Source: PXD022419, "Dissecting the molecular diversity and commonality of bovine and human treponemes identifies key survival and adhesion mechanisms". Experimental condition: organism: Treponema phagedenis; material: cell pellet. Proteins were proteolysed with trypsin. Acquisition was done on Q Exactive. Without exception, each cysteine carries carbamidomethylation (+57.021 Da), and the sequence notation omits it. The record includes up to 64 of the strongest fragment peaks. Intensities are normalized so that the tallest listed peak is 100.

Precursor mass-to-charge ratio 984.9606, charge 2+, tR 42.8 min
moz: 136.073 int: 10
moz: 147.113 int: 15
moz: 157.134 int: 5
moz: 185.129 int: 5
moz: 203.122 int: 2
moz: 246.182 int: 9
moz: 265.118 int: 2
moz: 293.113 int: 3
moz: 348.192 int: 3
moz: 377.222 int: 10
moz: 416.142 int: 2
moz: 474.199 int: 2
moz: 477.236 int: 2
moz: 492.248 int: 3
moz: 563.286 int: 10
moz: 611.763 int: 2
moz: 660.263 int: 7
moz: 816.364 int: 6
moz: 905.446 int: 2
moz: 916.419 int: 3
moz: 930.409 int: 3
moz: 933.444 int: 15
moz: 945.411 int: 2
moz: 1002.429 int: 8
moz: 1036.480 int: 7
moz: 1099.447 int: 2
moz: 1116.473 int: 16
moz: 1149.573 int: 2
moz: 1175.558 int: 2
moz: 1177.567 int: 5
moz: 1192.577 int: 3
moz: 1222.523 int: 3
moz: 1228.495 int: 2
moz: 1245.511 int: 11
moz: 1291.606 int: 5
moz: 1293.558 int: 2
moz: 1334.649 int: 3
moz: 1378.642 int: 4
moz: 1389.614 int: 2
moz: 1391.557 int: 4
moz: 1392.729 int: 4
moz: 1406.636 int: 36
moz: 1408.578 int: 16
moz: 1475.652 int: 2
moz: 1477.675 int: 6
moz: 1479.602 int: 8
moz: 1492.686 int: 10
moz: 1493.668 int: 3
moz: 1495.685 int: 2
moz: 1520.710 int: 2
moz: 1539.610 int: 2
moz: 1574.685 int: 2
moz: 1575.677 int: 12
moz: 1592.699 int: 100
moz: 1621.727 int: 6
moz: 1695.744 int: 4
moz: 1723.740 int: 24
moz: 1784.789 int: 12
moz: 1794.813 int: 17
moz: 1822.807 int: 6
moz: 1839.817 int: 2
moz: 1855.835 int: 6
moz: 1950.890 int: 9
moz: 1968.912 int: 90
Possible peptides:
1. LAYENGERPFNDADMVK, probability 99%
Modified residues: none
Calculated mass: 1967.9047 Da
Error: +1.0 ppm
Matched intensity: 79%
Bond coverage: 14 of 16
Protein: Probable sugar-binding periplasmic protein (FUT82_15225, A0A0B7GUY2)
Position in protein: 213-229
Observed mass: 1967.907 Da
Residues the ladder does not order: G6-E7, P9-F10
Explained peaks: 147.113 y1 | 246.182 y2 | 377.222 y3 | 492.248 y4 | 563.286 y5 | 1036.480 y9 | 1192.577 y10 | 1378.642 y12 | 1492.686 y13 | 1621.727 y14 | 1784.789 y15 | 1855.835 y16 | 185.129 b2 | 348.192 b3 | 477.236 b4 | 933.444 b8 | 1177.567 b10 | 1291.606 b11 | 1406.636 b12 | 1477.675 b13 | 1592.699 b14 | 1723.740 b15 | 1822.807 b16 | 1175.558 y10-NH3 | 1475.652 y13-NH3 | 916.419 b8-NH3 | 1389.614 b12-NH3 | 1574.685 b14-H2O | 1575.677 b14-NH3 | 157.134 a2 | 905.446 a8 | 1149.573 a10 | 1695.744 a15 | 1794.813 a16 | 1968.912 precursor | 265.118 YE-CO internal | 293.113 YE internal | 416.142 NDAD internal | 474.199 PFND internal | 660.263 PFNDAD internal